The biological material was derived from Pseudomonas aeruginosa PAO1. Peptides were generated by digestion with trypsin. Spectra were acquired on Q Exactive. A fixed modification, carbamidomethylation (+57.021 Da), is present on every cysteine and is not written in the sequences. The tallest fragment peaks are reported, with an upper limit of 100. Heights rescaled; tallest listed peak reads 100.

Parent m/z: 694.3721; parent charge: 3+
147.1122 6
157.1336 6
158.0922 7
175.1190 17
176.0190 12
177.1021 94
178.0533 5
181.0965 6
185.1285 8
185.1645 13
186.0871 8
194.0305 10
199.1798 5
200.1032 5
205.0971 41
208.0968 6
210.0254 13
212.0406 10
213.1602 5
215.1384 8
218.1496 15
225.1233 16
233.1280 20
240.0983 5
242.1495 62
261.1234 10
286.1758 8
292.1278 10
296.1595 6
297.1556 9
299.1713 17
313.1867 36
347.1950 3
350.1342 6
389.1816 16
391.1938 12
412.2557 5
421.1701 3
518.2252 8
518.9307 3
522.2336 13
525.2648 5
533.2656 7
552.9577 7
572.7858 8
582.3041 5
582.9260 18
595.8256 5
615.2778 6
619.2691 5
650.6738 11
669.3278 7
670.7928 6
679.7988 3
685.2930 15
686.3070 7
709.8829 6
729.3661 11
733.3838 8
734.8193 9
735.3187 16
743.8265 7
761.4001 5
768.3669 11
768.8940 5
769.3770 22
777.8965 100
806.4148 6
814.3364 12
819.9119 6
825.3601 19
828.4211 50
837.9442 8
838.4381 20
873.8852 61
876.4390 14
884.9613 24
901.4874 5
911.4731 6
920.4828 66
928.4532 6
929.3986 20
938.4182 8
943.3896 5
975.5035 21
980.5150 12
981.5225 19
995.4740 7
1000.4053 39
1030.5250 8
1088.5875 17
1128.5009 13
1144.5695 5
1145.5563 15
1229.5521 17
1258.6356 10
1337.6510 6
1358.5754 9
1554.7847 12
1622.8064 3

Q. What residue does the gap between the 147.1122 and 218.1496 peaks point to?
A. That is a gap of 71.0374, so it matches alanine (A) (residue mass 71.0371).

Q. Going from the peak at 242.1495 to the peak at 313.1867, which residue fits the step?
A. Taking the difference yields 71.0372, in agreement with alanine (A), residue mass 71.0371.

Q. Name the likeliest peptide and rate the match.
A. LQALTPAQLDEAQRQAEAK
Reliability: secure, 99%

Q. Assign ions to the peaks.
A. 147.11 (y1), 218.15 (y2), 225.12 (b2-NH3), 242.15 (b2), 286.18 (int ALT), 296.16 (b3-NH3), 297.16 (int PAQ), 313.19 (b3), 347.20 (y3), 525.26 (int PAQLD), 729.37 (y13 2+), 768.89 (y14-H2O 2+), 769.38 (y14-NH3 2+), 777.90 (y14 2+), 819.91 (y15-NH3 2+), 828.42 (y15 2+), 884.96 (y16 2+), 901.49 (y8), 911.47 (y17-H2O 2+), 920.48 (y17 2+), 975.50 (y18-H2O 2+), 1030.53 (y9), 1145.56 (y10), 1258.64 (y11), 1554.78 (y14)
Probably co-isolated: GFEPYQETKGEEYMSER [z=3] - 175.12 (y1), 205.10 (b2), 391.19 (y3), 522.23 (y4), 685.29 (y5), 814.34 (y6), 1000.41 (y8), 1128.50 (y9), 1229.55 (y10)